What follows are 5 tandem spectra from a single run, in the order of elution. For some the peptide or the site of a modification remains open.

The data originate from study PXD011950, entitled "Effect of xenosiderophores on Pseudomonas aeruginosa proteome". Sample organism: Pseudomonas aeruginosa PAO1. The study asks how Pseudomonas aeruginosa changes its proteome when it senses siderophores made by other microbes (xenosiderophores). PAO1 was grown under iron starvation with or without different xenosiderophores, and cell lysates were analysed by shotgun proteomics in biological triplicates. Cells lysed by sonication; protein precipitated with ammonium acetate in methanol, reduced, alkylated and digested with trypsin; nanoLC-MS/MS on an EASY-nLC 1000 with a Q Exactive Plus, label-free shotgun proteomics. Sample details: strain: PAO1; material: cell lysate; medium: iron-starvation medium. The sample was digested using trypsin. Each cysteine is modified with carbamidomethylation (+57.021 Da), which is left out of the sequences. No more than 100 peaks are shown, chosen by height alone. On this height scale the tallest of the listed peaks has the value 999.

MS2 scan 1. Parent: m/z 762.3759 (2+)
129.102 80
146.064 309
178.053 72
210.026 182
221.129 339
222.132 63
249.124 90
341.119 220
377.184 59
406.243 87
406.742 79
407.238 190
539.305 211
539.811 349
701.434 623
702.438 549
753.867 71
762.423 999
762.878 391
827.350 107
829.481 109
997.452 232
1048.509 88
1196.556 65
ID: KAQAQGISADSYER [about even]
Marked peaks: [(753.867, "p-NH3++"), (827.350, "y7"), (997.452, "y9"), (1196.556, "y11")]

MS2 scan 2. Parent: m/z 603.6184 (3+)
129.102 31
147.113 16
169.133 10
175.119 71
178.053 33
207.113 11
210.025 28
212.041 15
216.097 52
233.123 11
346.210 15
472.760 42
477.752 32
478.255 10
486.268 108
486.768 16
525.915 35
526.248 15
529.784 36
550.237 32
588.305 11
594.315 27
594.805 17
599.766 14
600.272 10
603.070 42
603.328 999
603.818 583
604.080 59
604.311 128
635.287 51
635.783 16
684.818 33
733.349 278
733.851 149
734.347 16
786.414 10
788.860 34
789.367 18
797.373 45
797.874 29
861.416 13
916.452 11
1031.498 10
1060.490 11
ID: TNQPVATERFDAGSCR [highly likely]
Marked peaks: [(175.119, "y1"), (216.097, "b2"), (550.237, "y5"), (599.766, "y10++"), (600.272, "y10++ isotope"), (635.287, "y11++"), (635.783, "y11++ isotope"), (684.818, "y12++"), (733.349, "y13++"), (733.851, "y13++ isotope"), (734.347, "y13++ 2nd isotope"), (788.860, "y14-NH3++"), (789.367, "y14-NH3++ isotope"), (797.373, "y14++"), (797.874, "y14++ isotope")]

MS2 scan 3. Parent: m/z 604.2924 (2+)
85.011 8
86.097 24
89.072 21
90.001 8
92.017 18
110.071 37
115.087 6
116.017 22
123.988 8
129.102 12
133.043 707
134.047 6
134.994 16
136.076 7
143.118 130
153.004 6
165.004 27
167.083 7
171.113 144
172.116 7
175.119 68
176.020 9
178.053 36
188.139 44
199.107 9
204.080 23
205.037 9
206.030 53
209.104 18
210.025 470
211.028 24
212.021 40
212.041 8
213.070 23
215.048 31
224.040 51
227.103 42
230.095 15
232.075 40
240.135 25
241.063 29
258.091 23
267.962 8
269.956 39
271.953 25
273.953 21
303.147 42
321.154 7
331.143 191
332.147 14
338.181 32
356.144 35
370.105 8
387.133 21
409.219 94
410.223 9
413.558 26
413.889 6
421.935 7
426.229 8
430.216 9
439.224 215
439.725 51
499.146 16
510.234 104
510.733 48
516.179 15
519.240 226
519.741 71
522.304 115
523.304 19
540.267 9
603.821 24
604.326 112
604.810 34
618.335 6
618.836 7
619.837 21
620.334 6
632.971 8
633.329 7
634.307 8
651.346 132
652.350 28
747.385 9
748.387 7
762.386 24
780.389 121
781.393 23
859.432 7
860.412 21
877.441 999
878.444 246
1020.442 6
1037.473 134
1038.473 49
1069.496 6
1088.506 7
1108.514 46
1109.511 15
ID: VACPEEIAYR [almost certain]
Marked peaks: [(86.097, "immonium L/I"), (133.043, "immonium C(cam)"), (134.047, "immonium C(cam) isotope"), (136.076, "immonium Y"), (143.118, "a2"), (171.113, "b2"), (172.116, "b2 isotope"), (175.119, "y1"), (199.107, "internal PE-CO"), (204.080, "internal AC-CO"), (227.103, "internal PE"), (230.095, "internal CP-CO"), (232.075, "internal AC"), (258.091, "internal CP"), (303.147, "a3"), (321.154, "y2-NH3"), (331.143, "b3"), (332.147, "b3 isotope"), (338.181, "y2"), (356.144, "internal PEE"), (387.133, "internal CPE"), (409.219, "y3"), (410.223, "y3 isotope"), (430.216, "y7-H2O++"), (439.224, "y7++"), (439.725, "y7++ isotope"), (510.234, "y8-H2O++"), (510.733, "y8-H2O++ isotope"), (516.179, "internal CPEE"), (519.240, "y8++"), (519.741, "y8++ isotope"), (522.304, "y4"), (523.304, "y4 isotope"), (540.267, "internal PEEIA"), (633.329, "y5-H2O"), (651.346, "y5"), (652.350, "y5 isotope"), (780.389, "y6"), (781.393, "y6 isotope"), (859.432, "y7-H2O"), (860.412, "y7-NH3"), (877.441, "y7"), (878.444, "y7 isotope"), (1020.442, "y8-NH3"), (1037.473, "y8"), (1038.473, "y8 isotope"), (1108.514, "y9"), (1109.511, "y9 isotope")]

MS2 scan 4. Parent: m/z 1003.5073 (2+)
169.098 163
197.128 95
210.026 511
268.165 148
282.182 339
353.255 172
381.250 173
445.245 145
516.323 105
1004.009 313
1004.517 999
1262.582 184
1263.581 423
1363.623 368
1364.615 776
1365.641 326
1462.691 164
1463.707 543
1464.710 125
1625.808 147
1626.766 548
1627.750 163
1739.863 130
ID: VPALYVTGEESQQQVAMR [highly likely]
Marked peaks: [(197.128, "b2"), (268.165, "b3"), (282.182, "internal PAL"), (353.255, "a4"), (381.250, "b4"), (445.245, "internal PALY"), (1262.582, "y11"), (1363.623, "y12"), (1462.691, "y13")]

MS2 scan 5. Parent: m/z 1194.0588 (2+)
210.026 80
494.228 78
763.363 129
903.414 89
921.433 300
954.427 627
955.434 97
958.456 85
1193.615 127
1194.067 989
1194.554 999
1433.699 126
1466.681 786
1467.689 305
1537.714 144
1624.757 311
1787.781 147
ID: DLAGDKYSAPTSNLPSEFSEMK [highly likely]
Marked peaks: [(494.228, "y4"), (763.363, "b7"), (903.414, "b9-H2O"), (921.433, "b9"), (954.427, "y8"), (955.434, "y8 isotope"), (958.456, "y17++"), (1433.699, "b14"), (1466.681, "y13"), (1467.689, "y13 isotope"), (1537.714, "y14"), (1624.757, "y15")]